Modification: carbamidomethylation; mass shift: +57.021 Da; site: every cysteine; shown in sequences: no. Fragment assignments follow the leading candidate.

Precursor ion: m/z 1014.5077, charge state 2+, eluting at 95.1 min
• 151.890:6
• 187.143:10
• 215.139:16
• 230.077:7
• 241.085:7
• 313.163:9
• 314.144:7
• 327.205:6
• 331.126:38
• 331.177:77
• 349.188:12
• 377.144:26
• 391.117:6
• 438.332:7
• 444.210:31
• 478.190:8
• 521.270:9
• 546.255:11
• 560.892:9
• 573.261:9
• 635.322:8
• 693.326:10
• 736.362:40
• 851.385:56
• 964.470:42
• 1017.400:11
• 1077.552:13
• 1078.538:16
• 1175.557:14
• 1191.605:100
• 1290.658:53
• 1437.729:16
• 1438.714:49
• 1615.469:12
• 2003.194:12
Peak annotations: y2+ = 349.188; y4+ = 521.270; y5+ = 635.322; y6+ = 736.362; y7+ = 851.385; y8+ = 964.470; y9+ = 1077.552; y10+ = 1191.605; y11+ = 1290.658; y12+ = 1437.729; b2+ = 215.139; b4+ = 444.210; y2-H2O+ = 331.177; b5-H2O+ = 573.261; a2+ = 187.143; int ND = 230.077; int VNL = 327.205; int TND = 331.126; int NDF = 377.144; int TNDF = 478.190
Call: LTNDFFVNLLDTNTAW(ox)K
Confidence: likely, 75%
Other contenders: something unlisted, unlikely, 25%
Observed mass: 2027.001 Da

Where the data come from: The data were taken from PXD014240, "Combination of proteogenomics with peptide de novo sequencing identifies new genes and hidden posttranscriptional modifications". Material from Sordaria macrospora was analysed. Recorded for this sample: strain: R19027 (wild type); genotype: wild type; genome: PRJNA391581; material: mycelium; time: 7 days; medium: BMM liquid medium; method: trypsin digestion, pH 8. The digest was prepared with trypsin.